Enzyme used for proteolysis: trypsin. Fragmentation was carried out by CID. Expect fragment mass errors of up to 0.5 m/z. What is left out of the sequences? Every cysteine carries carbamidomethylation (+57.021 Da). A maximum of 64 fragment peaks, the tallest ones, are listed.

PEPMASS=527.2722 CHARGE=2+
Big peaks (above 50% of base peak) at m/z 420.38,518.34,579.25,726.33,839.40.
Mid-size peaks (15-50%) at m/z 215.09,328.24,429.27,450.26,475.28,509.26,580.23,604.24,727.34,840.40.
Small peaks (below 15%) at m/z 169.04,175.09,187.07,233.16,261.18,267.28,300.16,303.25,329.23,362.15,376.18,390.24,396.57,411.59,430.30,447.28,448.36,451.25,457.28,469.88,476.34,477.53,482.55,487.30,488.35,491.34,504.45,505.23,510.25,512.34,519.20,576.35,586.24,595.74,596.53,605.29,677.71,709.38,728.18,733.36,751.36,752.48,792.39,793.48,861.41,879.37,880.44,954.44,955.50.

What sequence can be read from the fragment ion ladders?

The precursor at m/z 527.2722, charge 2+, has a neutral mass of 1052.530 Da.

y ladder from the C-terminus, baseline water + proton = 19.018:
y1 175.09: +156.07 = R
y2 303.25: +128.16 = K/Q
y3 450.26: +147.01 = F
y4 579.25: +128.99 = E
y5 726.33: +147.08 = F
y6 839.40: +113.07 = L/I
y7 954.44: +115.04 = D
Remainder from the last y ion to MH+: 99.10 = V

The b series is read from the N-terminus and starts from a proton (1.007):
b2 215.09: +214.08 = tentatively D + V, or L/I + T, order unknown
b3 328.24: +113.15 = L/I
b4 475.28: +147.04 = F
b5 604.24: +128.96 = E
b6 751.36: +147.12 = F
b7 879.37: +128.01 = K/Q
Last b ion to MH+ minus water: 156.16 = R

Record: peptide VDLFEFQR, matched; mass 1052.529 Da, calculated. These steps cannot tell L from I or K from Q.

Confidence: 0.99
Fragment assignments: 726.33 y5, 518.34 precursor-H2O^2, 579.25 y4, 839.40 y6, 420.38 y6^2, 450.26 y3, 727.34 y5 iso1, 840.40 y6 iso1, 328.24 b3, 215.09 b2, 580.23 y4 iso1, 475.28 b4, 604.24 b5, 447.28 a4, 879.37 b7, 457.28 b4-H2O, 303.25 y2, 954.44 y7, 451.25 y3 iso1, 751.36 b6, 605.29 b5 iso1, 175.09 y1, 586.24 b5-H2O, 955.50 y7 iso1, 476.34 b4 iso1, 187.07 a2, 880.44 b7 iso1, 300.16 a3, 861.41 b7-H2O, 733.36 b6-H2O, 752.48 b6 iso1